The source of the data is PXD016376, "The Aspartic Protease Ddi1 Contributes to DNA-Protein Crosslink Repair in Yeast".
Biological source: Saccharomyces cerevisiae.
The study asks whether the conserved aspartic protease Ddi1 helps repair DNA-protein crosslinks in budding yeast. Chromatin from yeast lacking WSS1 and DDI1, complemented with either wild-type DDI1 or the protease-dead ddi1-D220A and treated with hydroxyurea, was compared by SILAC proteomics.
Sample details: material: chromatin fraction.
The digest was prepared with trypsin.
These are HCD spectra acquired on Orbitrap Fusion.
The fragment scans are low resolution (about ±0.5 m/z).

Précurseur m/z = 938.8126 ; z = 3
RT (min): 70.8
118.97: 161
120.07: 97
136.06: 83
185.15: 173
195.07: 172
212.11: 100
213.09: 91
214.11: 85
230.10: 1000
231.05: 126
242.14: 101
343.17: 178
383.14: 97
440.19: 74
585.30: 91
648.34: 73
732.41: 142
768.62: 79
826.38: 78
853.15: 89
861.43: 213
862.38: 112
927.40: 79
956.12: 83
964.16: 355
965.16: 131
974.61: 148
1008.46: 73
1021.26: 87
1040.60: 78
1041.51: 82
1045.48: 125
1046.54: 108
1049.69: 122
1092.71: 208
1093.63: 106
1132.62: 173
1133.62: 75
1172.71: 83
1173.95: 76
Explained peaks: 185.15 -> y1 +R[+10.0083], 585.30 -> y5, 732.41 -> y6 +F, 861.43 -> y7 +E, 974.61 -> y8 +I, 1045.48 -> y9 +A, 1132.62 -> y10 +S, 964.16 -> y16^2, 1092.71 -> y19^2 +SGL, 1172.71 -> y20^2 +C[+57.0215], 230.10 -> b2 +TQ, 343.17 -> b3 +L, 768.62 -> b13^2, 212.11 -> b2-H2O, 120.07 -> immonium F, 862.38 -> y7 isotope, 1133.62 -> y10 isotope
Best hit: TQLQC[+57.0215]SGLPNHLWFSAIEFSTIVR[+10.0083]
Match confidence: 0.99
Close rivals: -
Formula: C121[13C]6H194N30[15N]4O36S
Theoretical neutral mass: 2813.4198 Da
Precursor mass error: -1.4 ppm
Intensity explained: 60%